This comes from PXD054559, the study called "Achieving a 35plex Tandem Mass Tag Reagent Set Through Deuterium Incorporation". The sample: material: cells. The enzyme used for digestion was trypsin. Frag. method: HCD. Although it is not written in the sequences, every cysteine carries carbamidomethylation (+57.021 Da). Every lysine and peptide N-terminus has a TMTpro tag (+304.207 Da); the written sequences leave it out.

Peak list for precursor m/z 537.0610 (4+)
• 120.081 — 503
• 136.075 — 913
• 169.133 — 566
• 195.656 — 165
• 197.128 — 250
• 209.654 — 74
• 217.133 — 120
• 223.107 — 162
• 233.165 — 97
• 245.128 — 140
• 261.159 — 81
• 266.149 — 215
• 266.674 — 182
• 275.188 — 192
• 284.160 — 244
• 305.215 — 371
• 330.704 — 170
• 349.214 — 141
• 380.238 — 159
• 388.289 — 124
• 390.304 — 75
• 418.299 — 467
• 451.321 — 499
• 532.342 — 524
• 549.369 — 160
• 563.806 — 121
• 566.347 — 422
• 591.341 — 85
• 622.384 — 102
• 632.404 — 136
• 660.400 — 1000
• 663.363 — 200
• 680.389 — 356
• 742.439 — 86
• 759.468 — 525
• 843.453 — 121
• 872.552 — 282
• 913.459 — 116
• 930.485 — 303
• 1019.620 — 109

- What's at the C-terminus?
  K = lysine.

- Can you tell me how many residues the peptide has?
  A total of 13 residues.

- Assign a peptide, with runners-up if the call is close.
  1) LNQVIFPVSYNDK (almost certain)

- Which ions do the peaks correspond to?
  120.081: immonium F; 136.075: immonium Y; 169.133: int. PV-CO; 197.128: int. PV; 217.133: int. FP-CO; 233.165: int. IF-CO; 245.128: int. FP; 261.159: int. IF; 266.149: int. PVS-H2O; 284.160: int. PVS; 305.215: intact tag; 390.304: a1; 418.299: b1; 451.321: y1; 532.342: b2; 563.806: y7++; 566.347: y2; 632.404: a3; 660.400: b3; 663.363: y3-NH3; 680.389: y3; 742.439: b4-NH3; 759.468: b4; 843.453: y4; 872.552: b5; 913.459: y5-NH3; 930.485: y5; 1019.620: b6

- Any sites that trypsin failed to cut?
  None.